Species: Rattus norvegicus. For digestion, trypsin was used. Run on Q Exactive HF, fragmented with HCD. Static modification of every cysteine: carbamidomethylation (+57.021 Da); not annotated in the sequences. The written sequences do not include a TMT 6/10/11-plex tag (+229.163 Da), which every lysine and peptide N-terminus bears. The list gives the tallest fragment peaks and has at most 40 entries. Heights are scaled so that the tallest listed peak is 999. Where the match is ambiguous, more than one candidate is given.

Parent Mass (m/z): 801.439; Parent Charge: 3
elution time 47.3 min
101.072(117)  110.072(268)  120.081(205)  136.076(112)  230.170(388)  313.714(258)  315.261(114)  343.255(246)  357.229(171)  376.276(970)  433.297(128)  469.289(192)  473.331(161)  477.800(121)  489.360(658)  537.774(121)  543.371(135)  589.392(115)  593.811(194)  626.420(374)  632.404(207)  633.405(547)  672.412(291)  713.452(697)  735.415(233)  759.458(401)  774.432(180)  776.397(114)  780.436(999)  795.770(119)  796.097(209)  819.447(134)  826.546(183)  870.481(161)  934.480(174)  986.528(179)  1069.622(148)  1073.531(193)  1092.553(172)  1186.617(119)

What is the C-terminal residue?
Lysine, i.e. K.

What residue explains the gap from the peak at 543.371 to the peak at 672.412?
Observed difference: 129.041. Matching residue: glutamate (E). Residue mass: 129.043.

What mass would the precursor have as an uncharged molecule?
Take the m/z, subtract 1.00728, multiply what remains by 3, and you get 2401.295 Da.

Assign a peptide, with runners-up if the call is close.
ISIEM[+15.9949]NGTLEDQLSHLK - 0.99

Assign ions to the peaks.
376.276 → y1+
489.360 → y2+
626.420 → y3+
313.714 → y3++
713.452 → y4+
357.229 → y4++
477.800 → y6++
1069.622 → y7+
735.415 → y11++
343.255 → b1+
543.371 → b3+
672.412 → b4+
819.447 → b5+
469.289 → y6-NH3++
315.261 → a1+
795.770 → p-NH3+++
101.072 → imm Q
110.072 → imm H
230.170 → whole tag
796.097 → p-NH3+++ M+1

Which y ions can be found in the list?
y1, y2, y3, y4, y6, y7 and y11.

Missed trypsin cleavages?
Count: 0.